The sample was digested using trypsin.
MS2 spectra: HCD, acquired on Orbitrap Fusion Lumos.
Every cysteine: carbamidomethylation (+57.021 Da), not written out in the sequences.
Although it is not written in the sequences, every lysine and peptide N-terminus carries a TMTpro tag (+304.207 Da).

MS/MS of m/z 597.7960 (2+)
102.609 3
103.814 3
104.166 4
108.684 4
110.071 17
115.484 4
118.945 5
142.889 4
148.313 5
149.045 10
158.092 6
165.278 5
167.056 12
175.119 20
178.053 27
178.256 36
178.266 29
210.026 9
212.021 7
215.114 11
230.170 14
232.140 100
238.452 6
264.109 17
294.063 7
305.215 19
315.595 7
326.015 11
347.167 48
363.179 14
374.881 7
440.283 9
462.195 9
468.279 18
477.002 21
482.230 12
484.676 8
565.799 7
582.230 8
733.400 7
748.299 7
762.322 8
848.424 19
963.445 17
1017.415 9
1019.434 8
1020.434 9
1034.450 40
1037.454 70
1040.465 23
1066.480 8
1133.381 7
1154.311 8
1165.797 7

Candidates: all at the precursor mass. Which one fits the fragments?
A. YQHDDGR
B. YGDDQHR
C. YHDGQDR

Selected: A, YQHDDGR.

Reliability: 99%
Annotated peaks: 175.12 y1 | 232.14 y2 | 347.17 y3 | 462.20 y4 | 468.28 b1 | 733.40 b3 | 848.42 b4 | 963.45 b5 | 482.23 b5++ | 158.09 y1-NH3 | 215.11 y2-NH3 | 582.23 y5-NH3 | 440.28 a1 | 110.07 imm(H) | 305.22 intact tag